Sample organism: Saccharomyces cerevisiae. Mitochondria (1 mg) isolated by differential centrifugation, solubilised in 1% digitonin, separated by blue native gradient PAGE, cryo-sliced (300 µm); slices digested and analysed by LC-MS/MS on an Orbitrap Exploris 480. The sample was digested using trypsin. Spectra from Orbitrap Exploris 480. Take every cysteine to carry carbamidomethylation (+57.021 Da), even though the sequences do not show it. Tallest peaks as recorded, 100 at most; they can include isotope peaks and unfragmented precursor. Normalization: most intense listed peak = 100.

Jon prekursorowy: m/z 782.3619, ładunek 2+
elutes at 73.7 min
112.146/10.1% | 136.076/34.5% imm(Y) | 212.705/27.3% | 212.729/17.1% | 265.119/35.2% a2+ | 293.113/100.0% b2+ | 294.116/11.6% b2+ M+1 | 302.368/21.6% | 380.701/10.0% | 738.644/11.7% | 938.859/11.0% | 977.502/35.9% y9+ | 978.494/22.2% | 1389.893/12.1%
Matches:
#1 YEMYPANSLNAYK | tentative, 60%
#2 something unlisted | tentative, 40%